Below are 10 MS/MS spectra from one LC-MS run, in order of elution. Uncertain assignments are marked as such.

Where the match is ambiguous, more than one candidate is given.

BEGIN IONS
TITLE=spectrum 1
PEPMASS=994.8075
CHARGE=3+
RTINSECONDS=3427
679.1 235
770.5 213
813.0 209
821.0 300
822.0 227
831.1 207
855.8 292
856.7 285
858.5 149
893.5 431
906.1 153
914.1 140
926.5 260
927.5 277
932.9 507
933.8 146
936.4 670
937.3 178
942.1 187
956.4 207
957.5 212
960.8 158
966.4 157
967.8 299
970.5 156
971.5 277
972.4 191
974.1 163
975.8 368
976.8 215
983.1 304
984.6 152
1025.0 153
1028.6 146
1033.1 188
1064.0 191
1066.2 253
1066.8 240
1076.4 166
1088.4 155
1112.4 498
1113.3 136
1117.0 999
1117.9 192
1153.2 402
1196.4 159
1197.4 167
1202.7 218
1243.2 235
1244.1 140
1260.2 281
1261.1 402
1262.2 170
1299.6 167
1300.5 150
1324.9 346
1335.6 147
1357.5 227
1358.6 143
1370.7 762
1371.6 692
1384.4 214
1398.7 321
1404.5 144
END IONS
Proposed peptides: {"LQAALDNEAGGRPAMEPGN(+0.98)GSLDLGGDAAGR as its M+1 isotope": "highly likely, 90%"}
Modified residues: deamidation on N19
Labelled peaks: 679.1 y15(2+); 813.0 b16(2+); 831.1 y9; 893.5 y19(2+); 971.5 y20(2+); 975.8 b20(2+); 1028.6 y22(2+); 1064.0 y23(2+); 1088.4 y12; 1196.4 b12; 1243.2 y26(2+); 1299.6 y27(2+); 1357.5 y15; 1358.6 y15+i; 1370.7 y29(2+)

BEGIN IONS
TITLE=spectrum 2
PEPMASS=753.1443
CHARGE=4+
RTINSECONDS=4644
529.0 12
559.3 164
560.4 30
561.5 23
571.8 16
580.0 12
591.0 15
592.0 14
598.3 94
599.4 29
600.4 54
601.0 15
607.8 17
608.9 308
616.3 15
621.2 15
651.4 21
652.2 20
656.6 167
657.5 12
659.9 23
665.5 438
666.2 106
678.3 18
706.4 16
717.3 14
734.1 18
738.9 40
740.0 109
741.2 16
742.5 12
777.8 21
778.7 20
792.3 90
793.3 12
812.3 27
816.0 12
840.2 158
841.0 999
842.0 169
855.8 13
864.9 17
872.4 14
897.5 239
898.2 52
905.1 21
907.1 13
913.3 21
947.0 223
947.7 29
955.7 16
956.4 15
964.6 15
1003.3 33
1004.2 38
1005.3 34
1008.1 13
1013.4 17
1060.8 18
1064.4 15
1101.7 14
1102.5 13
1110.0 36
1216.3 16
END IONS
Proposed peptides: {"HIADLAGNPDLVLPVPAFNVIN(+0.98)GGSHAGN(+0.98)K": "less likely, 35%", "HIADLAGNPDLVLPVPAFN(+0.98)VIN(+0.98)GGSHAGNK": "less likely, 30%", "HIADLAGNPDLVLPVPAFNVIN(+0.98)GGSHAGNK as its M+1 isotope": "less likely, 5%", "HIADLAGNPDLVLPVPAFN(+0.98)VINGGSHAGN(+0.98)K": "less likely, 5%"}
Labelled peaks for the leading candidate: 559.3 b11(2+); 608.9 b12(2+); 656.6 b13-H2O(2+); 665.5 b13(2+); 740.0 y22(3+); 792.3 b8 or y16(2+); 812.3 b16(2+); 841.0 y17(2+); 897.5 y18(2+); 947.0 y19(2+); 1110.0 y22(2+)

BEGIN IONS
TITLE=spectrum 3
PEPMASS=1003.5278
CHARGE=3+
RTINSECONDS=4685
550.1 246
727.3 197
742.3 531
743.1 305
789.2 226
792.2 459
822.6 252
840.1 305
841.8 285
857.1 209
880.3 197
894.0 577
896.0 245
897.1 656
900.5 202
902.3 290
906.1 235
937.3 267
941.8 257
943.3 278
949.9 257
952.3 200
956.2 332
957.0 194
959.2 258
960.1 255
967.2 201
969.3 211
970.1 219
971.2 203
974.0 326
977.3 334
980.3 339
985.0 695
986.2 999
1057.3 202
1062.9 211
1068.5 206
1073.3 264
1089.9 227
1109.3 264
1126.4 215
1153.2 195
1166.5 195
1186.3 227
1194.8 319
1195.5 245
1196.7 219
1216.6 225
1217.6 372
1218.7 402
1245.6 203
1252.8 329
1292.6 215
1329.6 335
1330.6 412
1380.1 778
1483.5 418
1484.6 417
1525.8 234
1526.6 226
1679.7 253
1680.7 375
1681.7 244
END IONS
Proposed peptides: {"HIADLAGNPDLVLPVPAFNVIN(+0.98)GGSHAGNK": "about even, 45%", "HIADLAGNPDLVLPVPAFN(+0.98)VINGGSHAGNK": "about even, 40%"}
Labelled peaks for the leading candidate: 550.1 b5; 727.3 y8; 742.3 y15(2+); 792.2 b8 or y16(2+); 840.1 y17(2+); 897.1 y18(2+); 937.3 y10-H2O or y19-H2O(2+); 986.2 b10-H2O; 1109.3 y22(2+); 1166.5 y23(2+); 1194.8 y24(2+); 1216.6 b12; 1329.6 b13; 1380.1 y28(2+); 1483.5 y15; 1484.6 y15+i; 1525.8 b15; 1679.7 y17

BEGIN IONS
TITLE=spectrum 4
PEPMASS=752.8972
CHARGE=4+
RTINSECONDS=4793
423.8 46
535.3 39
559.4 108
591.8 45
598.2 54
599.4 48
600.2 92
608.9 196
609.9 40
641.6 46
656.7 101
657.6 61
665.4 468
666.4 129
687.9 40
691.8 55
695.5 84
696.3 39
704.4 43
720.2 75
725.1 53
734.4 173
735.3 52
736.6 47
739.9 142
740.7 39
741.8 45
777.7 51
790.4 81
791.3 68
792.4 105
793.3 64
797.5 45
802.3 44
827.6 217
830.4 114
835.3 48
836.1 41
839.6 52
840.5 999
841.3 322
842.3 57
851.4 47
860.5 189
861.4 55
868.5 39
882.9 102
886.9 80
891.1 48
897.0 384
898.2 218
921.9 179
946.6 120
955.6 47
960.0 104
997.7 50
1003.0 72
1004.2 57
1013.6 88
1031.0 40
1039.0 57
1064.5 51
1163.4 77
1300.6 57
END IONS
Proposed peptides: {"HIADLAGNPDLVLPVPAFNVIN(+0.98)GGSHAGNK": "about even, 50%", "HIADLAGNPDLVLPVPAFNVINGGSHAGN(+0.98)K": "less likely, 10%", "HIADLAGNPDLVLPVPAFN(+0.98)VINGGSHAGNK": "less likely, 5%"}
Labelled peaks for the leading candidate: 559.4 b11(2+); 608.9 b12(2+); 665.4 b13(2+); 739.9 y22(3+); 792.4 b8; 793.3 b8+i; 840.5 y17(2+); 897.0 y18(2+); 946.6 y19(2+); 955.6 y10; 1003.0 y20(2+)

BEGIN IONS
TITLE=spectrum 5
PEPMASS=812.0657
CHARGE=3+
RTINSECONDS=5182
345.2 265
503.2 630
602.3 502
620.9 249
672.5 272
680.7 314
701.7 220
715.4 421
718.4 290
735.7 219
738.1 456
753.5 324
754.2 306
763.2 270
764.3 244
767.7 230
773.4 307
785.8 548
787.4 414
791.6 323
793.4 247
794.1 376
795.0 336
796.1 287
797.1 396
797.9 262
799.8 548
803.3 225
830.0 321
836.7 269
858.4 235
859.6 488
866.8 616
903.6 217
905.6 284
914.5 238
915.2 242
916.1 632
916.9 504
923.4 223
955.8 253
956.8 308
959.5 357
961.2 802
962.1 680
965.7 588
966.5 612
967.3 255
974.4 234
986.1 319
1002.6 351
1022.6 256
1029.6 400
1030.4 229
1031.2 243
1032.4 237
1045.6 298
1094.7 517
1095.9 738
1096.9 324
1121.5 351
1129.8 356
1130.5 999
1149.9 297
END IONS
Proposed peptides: {"KLETDISQIQ(+0.98)GEMEDIVQEAR as its M+1 isotope": "about even, 50%", "KLETDISQ(+0.98)IQGEMEDIVQEAR as its M+1 isotope": "less likely, 35%"}
Labelled peaks for the leading candidate: 503.2 y4; 602.3 y5; 672.5 b12(2+); 715.4 y6; 738.1 b13(2+); 787.4 b7; 793.4 b14-H2O(2+); 858.4 y15-H2O(2+); 959.5 y8; 1094.7 b19(2+); 1130.5 b20(2+)

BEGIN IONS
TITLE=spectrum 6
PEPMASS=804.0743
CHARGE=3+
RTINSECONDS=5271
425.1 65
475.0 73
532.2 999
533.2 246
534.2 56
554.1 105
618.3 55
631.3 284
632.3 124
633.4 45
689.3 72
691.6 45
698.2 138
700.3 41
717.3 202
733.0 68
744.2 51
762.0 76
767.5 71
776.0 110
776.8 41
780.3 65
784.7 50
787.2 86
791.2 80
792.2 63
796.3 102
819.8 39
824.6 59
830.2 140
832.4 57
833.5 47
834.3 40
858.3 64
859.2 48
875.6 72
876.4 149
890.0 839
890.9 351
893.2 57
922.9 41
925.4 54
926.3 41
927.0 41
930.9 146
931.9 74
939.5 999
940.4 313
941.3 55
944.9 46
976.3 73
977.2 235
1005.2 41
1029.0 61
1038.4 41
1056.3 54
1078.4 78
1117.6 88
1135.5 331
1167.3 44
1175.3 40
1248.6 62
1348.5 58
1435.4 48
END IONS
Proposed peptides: {"FDGALNVDLTEFQTNLVPYPR as its M+1 isotope": "about even, 40%"}
Labelled peaks: 532.2 y4; 533.2 y4+i; 618.3 b6; 631.3 y5; 632.3 y5+i; 700.3 b7-NH3; 717.3 b7; 733.0 y12(2+); 832.4 b8; 858.3 y7; 890.0 b16(2+); 930.9 b17-H2O(2+) or b17-NH3(2+); 939.5 b17(2+)

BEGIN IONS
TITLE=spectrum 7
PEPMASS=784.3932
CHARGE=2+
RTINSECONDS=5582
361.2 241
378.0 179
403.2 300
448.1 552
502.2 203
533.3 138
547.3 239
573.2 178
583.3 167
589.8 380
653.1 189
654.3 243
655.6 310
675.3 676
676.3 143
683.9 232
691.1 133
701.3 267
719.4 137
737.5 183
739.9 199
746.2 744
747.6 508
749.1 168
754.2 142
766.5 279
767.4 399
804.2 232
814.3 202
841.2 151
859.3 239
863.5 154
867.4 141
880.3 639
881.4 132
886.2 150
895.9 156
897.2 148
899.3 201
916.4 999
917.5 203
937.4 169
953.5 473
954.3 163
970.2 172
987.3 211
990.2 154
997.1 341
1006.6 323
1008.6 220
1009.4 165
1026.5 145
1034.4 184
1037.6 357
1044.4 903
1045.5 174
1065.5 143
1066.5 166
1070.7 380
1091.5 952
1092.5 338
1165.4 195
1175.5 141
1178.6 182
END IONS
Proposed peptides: {"DFN(+0.98)VGGYIQAVLDR": "highly likely, 95%"}
Modified residues: deamidation on N3
Labelled peaks: 378.0 b3; 403.2 y3; 502.2 y4; 573.2 y5 or b6-H2O; 701.3 y6; 754.2 b7; 814.3 y7; 867.4 b8; 1034.4 y9; 1066.5 b10; 1091.5 y10; 1092.5 y10+i; 1165.4 b11

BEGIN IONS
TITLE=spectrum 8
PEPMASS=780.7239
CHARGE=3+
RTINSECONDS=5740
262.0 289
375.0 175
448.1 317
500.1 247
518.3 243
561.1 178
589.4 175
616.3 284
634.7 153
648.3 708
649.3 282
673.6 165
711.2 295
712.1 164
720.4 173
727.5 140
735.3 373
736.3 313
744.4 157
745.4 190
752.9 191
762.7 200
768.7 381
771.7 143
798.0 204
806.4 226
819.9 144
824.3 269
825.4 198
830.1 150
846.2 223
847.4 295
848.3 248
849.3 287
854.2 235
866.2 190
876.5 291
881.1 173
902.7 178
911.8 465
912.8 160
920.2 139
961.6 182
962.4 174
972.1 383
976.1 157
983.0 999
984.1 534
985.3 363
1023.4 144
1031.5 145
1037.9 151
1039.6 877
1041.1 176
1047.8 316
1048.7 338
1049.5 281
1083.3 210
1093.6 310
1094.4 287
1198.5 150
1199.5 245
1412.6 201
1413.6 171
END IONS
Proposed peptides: {"EVAAFAQFGSDLDAATQ(+0.98)QLLSR as its M+1 isotope": "about even, 50%", "EVAAFAQ(+0.98)FGSDLDAATQQLLSR as its M+1 isotope": "less likely, 20%"}
Labelled peaks for the leading candidate: 262.0 y2; 375.0 y3; 518.3 b5; 589.4 b6; 616.3 y5; 727.5 y6-H2O; 745.4 y6; 798.0 b16(2+); 846.2 y7 or b8-H2O; 847.4 b8-NH3; 911.8 y17(2+); 976.1 y18-H2O(2+); 983.0 b19(2+); 1039.6 b20(2+); 1083.3 b21(2+)

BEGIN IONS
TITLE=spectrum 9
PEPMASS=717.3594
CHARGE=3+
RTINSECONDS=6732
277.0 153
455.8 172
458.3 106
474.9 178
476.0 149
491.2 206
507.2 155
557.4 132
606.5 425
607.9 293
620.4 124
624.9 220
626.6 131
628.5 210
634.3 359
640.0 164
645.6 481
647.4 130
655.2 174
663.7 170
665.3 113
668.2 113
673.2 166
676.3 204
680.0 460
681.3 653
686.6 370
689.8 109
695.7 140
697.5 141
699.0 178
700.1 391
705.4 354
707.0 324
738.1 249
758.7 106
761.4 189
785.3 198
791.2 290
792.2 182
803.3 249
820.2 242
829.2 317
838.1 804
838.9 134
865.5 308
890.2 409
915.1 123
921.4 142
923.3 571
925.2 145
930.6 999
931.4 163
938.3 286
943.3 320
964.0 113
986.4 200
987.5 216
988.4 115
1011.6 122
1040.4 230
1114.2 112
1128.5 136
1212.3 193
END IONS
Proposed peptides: {"RGTGGVDTAAVGAVFDISN(+0.98)ADR": "less likely, 35%", "RGTGGVDTAAVGAVFDISNADR(+0.98)": "less likely, 5%"}
Labelled peaks for the leading candidate: 458.3 y4-H2O; 557.4 b13(2+); 606.5 b14(2+); 676.3 y6; 738.1 b16(2+); 791.2 y7; 792.2 y7+i; 838.1 b18(2+); 890.2 y18(2+); 921.4 y8-NH3; 938.3 y8

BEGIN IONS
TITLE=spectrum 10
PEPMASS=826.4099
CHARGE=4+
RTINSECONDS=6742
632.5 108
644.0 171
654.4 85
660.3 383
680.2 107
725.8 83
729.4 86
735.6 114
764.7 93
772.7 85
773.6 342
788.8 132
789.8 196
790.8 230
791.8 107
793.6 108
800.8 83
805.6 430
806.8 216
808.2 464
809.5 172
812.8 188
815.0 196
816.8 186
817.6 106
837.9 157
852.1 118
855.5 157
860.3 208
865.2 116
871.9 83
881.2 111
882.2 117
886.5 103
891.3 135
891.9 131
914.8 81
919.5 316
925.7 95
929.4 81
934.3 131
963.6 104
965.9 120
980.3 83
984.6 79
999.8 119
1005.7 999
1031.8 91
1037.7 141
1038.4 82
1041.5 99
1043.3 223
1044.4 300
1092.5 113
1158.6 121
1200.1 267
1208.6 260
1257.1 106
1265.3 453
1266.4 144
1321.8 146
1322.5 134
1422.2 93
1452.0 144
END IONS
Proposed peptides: unknown

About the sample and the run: The protease here was trypsin. Fragmentation: CID. Low-resolution MS/MS; allow 0.5 m/z on fragment masses.